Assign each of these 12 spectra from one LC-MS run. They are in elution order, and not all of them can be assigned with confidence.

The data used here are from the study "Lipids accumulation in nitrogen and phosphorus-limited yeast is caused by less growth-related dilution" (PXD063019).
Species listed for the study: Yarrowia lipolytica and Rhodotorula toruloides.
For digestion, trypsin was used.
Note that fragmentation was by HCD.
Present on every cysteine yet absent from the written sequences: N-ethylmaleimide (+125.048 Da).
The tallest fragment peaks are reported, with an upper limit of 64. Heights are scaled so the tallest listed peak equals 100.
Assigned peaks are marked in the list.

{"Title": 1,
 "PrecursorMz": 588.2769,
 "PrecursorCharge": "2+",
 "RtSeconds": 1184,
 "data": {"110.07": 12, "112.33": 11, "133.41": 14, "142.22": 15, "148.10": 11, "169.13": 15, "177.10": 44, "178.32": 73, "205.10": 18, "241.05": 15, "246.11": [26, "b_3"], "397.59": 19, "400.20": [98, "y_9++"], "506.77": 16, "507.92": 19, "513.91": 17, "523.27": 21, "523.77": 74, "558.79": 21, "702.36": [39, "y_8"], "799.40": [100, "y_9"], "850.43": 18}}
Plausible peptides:
* SGTMPPGATGGSR (moderate)
Observed mass: 1174.539 Da

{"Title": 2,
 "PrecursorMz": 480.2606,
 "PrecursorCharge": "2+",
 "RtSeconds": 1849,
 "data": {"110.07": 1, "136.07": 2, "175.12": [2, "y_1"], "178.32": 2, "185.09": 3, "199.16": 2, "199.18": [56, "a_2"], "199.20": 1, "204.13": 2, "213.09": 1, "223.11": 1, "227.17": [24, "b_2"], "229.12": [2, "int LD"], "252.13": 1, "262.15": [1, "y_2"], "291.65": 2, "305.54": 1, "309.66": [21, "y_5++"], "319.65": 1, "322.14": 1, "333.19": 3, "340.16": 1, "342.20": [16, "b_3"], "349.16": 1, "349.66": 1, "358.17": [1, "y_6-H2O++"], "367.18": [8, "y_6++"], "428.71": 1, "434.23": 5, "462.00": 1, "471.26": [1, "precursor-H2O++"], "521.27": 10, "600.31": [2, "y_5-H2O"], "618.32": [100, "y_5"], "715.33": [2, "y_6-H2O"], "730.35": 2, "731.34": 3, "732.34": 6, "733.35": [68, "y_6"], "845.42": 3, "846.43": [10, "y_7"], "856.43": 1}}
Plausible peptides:
* LLDDLQSR (moderate)
Observed mass: 958.507 Da

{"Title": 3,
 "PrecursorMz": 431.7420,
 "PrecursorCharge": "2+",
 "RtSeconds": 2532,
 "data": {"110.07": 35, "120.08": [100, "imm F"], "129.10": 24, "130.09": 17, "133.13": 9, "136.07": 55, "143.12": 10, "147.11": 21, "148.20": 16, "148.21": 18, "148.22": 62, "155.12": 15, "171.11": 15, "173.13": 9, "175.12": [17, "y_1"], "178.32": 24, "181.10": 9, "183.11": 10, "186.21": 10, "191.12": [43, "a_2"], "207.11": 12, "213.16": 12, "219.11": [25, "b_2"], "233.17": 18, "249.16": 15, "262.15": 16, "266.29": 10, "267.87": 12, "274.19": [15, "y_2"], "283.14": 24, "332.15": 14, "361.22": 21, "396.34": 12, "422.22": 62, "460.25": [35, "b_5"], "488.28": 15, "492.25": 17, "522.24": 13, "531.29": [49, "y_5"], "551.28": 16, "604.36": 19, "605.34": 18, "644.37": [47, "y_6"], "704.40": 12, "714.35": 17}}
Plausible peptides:
* AFLAGEVR (moderate)
Observed mass: 861.469 Da

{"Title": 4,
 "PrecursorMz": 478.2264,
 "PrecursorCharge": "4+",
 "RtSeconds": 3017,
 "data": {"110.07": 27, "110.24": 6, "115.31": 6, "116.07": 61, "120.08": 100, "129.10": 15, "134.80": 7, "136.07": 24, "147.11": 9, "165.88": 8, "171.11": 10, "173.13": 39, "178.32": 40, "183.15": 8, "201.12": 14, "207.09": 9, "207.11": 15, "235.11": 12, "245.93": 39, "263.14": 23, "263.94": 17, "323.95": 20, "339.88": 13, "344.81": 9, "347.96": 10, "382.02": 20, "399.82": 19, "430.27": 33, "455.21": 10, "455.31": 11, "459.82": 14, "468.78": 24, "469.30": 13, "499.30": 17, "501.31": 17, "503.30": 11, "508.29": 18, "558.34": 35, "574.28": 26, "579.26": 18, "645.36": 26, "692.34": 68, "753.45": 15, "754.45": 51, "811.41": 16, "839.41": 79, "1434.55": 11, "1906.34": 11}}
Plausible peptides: unidentified
Observed mass: 1908.876 Da

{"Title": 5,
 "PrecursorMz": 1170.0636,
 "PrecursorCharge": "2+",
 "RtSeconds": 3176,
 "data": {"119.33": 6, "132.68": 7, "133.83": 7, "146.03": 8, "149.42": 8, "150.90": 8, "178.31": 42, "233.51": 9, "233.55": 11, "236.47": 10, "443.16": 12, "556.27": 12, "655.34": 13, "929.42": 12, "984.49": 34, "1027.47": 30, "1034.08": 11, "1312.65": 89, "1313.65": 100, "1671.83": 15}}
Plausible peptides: unknown
Observed mass: 2338.113 Da

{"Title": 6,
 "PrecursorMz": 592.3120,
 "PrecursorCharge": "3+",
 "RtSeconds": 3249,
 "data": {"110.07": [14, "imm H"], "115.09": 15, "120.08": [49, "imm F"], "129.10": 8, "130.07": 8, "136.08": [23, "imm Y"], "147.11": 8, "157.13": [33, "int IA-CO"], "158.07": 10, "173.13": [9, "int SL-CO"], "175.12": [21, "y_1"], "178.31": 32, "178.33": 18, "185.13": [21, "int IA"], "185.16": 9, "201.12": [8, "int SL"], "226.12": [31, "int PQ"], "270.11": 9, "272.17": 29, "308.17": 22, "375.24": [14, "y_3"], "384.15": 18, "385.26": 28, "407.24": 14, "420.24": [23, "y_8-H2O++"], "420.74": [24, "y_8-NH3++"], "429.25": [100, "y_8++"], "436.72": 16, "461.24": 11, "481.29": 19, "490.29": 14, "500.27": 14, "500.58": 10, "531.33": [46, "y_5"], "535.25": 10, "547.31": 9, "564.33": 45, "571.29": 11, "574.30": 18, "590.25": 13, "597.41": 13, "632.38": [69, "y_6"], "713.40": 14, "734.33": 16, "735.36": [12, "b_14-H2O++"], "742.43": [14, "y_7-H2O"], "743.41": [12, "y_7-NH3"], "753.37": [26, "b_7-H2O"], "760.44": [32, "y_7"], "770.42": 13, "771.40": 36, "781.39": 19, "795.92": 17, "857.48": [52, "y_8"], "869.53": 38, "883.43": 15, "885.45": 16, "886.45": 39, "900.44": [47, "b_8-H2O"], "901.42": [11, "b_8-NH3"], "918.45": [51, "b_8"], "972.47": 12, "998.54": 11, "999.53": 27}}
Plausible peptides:
* QIAHYASFPQTGVSLR (high)
Modifications: none | Formula: C80H123N23O23 | Explained intensity: 51% | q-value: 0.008 | Observed mass: 1773.914 Da

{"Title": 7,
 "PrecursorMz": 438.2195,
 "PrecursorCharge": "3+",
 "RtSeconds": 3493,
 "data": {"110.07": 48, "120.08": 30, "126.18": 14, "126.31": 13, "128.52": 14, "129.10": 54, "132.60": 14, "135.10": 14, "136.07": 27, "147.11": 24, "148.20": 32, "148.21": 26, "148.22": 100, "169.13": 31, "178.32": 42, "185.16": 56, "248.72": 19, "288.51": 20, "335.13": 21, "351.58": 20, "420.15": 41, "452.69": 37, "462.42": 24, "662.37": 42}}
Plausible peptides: no confident match
Observed mass: 1311.637 Da

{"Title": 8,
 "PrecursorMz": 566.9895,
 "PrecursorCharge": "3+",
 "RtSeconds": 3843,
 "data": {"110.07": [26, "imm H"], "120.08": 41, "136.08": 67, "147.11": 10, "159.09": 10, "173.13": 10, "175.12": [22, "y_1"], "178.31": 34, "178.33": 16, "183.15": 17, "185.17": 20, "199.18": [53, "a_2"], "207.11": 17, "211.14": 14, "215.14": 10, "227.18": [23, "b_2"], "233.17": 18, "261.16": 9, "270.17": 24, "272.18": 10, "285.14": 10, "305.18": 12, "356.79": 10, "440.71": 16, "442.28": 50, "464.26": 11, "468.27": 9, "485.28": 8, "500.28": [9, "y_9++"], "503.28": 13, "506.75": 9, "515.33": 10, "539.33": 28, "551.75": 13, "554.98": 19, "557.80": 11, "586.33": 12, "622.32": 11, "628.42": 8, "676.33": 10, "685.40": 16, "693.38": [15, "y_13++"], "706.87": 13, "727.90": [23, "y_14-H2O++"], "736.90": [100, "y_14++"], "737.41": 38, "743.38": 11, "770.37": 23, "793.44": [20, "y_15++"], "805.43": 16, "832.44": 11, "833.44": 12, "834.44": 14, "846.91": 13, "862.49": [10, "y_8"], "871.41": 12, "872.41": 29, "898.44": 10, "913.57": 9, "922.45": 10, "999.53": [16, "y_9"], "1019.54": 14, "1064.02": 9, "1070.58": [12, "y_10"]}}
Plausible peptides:
* LLSTLTAHTGVIMSVR (high)
Modifications: none | Formula: C74H131N21O22S | Explained intensity: 28% | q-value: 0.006 | Observed mass: 1697.947 Da

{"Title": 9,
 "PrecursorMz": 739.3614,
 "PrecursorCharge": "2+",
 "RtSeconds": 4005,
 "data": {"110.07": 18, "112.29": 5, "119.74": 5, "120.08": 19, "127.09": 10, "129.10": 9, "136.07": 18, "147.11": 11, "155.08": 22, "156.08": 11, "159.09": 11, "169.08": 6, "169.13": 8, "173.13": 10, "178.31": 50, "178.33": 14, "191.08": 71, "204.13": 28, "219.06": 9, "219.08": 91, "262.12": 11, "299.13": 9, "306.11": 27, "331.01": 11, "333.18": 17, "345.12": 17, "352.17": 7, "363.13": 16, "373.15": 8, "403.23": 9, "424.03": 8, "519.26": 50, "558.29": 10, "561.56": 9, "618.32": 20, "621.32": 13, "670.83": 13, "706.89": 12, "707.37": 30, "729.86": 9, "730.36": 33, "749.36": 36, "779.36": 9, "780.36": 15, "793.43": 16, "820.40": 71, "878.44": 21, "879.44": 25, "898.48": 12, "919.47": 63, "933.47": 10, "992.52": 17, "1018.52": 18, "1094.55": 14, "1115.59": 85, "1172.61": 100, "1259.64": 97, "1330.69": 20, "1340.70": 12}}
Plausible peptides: not identified
Observed mass: 1476.708 Da

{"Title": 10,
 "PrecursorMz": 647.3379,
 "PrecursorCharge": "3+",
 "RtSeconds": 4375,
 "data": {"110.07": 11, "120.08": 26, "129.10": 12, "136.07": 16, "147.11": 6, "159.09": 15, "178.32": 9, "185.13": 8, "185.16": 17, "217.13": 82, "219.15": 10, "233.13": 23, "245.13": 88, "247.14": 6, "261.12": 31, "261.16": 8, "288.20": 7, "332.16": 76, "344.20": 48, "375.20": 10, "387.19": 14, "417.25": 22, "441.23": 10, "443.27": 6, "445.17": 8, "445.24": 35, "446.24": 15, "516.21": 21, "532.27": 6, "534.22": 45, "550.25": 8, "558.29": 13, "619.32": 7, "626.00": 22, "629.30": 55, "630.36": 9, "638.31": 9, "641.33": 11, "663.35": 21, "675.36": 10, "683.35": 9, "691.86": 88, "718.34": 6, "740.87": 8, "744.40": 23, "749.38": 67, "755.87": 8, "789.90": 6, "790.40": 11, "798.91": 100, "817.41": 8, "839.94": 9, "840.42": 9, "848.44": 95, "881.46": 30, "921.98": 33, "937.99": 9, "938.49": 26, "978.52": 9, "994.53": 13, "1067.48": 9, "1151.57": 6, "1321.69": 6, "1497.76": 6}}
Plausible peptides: not identified
Observed mass: 1938.992 Da

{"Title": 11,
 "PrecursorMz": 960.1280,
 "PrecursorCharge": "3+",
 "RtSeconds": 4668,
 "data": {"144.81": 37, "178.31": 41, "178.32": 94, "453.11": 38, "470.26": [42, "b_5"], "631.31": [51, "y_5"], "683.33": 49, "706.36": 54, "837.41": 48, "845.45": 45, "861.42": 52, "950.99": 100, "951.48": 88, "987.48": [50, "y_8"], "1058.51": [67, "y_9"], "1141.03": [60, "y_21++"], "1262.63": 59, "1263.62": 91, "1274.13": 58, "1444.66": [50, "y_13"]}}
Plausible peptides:
* VGVVDQPPEQVTNAAEDAANLEAYYSK (low)
Observed mass: 2877.362 Da

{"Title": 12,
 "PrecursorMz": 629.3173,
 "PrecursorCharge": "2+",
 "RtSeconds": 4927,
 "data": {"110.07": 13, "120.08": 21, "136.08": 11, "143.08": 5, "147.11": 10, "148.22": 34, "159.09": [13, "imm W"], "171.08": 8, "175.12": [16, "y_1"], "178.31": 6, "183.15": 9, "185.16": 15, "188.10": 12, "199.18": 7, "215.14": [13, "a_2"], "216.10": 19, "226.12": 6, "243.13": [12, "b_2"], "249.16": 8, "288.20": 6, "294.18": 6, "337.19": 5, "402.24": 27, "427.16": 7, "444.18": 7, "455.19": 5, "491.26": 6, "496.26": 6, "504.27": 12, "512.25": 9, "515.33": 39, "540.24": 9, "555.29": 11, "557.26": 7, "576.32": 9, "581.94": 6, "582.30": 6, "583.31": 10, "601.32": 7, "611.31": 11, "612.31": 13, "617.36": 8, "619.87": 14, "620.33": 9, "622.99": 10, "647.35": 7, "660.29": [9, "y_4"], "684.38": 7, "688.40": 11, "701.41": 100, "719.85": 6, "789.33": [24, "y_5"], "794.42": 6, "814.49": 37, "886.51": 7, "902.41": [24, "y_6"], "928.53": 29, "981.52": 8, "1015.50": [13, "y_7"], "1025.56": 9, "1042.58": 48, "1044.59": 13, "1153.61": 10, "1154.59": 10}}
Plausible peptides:
* ELLLECAWR (high)
Modifications: only the fixed ones | Formula: C57H88N14O16S | Explained intensity: 14% | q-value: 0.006 | Observed mass: 1256.620 Da